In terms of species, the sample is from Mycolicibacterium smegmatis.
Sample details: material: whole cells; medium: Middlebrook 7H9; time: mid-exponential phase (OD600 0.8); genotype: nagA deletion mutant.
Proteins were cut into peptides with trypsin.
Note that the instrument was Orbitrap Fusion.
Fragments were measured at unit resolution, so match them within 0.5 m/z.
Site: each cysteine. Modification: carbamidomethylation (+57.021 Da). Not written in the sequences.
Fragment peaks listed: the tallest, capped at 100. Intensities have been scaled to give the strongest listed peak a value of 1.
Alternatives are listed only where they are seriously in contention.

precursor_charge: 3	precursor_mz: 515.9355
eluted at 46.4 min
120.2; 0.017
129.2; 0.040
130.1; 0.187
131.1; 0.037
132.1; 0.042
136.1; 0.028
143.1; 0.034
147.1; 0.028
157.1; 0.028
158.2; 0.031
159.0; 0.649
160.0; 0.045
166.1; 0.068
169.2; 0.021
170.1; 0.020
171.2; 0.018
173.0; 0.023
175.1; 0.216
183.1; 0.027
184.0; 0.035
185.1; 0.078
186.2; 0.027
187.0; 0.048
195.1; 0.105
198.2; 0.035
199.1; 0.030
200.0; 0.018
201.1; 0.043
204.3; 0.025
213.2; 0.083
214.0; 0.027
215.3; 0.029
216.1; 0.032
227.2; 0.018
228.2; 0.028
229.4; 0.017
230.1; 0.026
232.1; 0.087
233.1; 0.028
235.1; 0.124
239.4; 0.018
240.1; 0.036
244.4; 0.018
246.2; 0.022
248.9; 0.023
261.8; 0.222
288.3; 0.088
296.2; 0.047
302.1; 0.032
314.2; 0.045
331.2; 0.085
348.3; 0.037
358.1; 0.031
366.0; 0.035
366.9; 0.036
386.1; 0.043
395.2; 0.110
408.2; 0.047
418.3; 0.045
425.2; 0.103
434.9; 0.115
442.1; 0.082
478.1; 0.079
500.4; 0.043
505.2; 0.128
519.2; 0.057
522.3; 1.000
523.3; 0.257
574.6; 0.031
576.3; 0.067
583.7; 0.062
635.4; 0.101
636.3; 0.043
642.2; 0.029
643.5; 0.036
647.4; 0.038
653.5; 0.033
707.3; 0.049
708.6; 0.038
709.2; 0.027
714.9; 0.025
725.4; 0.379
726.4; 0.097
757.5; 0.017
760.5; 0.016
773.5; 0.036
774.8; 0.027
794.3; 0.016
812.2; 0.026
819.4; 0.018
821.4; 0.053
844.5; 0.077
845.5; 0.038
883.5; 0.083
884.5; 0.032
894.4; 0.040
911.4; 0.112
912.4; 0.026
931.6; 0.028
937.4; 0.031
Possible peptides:
1) HGTVTNDWLPHLR	confident
Modifications: none | Chemical formula: C69H104N22O19 | Calculated monoisotopic mass: 1544.7848 Da | Mass error: -0.1 ppm | Share of listed intensity explained: 54% | Backbone bonds with an ion: 9 of 12 | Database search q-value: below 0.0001 | From protein: Ectoine hydroxylase (MSMEI_3808, I7GAT4) | Position in protein: 64-76 | Taxon: Mycolicibacterium smegmatis | Measured neutral mass: 1544.785 Da | Stretches of unproven order: H1-G2, T5-D7
Matched peaks: 159.0 -> imm W, 175.1 -> y1, 195.1 -> b2, 213.2 -> y3²⁺, 261.8 -> y4²⁺, 288.3 -> y2, 296.2 -> b3, 395.2 -> b4, 425.2 -> y3, 505.2 -> y4-NH3, 522.3 -> y4, 523.3 -> y4 isotope, 635.4 -> y5, 636.3 -> y5 isotope, 725.4 -> b7, 726.4 -> b7 isotope, 821.4 -> y6, 911.4 -> b8, 912.4 -> b8 isotope